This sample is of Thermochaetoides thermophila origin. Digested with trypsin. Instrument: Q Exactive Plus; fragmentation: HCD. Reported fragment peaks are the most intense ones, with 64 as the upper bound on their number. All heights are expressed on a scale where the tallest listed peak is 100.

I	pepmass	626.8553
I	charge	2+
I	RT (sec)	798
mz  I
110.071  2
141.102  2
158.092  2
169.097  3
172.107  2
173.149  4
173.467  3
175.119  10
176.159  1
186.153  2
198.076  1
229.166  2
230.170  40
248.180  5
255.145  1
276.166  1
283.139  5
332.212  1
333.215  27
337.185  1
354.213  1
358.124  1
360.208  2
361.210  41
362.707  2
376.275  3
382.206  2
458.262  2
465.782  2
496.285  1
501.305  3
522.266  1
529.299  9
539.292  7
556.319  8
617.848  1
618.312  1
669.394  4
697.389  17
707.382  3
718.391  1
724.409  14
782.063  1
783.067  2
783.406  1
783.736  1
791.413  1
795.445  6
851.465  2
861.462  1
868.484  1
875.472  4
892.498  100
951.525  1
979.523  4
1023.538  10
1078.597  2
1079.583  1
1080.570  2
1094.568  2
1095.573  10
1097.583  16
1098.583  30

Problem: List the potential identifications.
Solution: {"[TMT6plex]-MPAPAPGQVR": 0.99}

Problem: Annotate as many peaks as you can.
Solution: 892.498 is y9; 361.210 is b1; 230.170 is tag ion; 333.215 is a1; 697.389 is b5; 724.409 is y7; 175.119 is y1; 529.299 is b3; 556.319 is y5; 539.292 is y5-17; 795.445 is y8; 283.139 is PGQ internal; 979.523 is b8; 875.472 is y9-17; 669.394 is a5; 169.097 is PA internal; 501.305 is a3; 707.382 is y7-17; 851.465 is b7; 458.262 is b2; 1078.597 is b9; 158.092 is y1-17; 362.707 is y7^2+; 141.102 is PA-28 internal; 382.206 is PGQV internal; 337.185 is PAPA internal; 617.848 is prec-18^2+; 951.525 is a8

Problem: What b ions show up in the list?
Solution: b1, b2, b3, b5, b7, b8 and b9.